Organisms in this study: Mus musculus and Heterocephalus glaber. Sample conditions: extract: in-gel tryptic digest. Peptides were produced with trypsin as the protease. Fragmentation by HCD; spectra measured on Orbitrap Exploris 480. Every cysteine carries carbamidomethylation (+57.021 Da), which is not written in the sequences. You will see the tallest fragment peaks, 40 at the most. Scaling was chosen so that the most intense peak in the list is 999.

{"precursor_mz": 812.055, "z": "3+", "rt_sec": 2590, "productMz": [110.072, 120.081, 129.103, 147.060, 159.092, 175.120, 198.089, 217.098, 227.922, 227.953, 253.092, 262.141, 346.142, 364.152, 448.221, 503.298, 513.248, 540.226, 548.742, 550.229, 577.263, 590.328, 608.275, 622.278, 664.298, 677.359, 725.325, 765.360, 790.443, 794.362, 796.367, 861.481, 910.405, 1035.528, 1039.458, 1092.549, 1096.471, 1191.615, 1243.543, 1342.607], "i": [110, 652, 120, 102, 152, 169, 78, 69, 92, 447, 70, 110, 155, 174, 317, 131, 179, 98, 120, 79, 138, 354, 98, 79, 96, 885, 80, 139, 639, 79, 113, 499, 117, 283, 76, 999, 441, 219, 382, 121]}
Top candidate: none found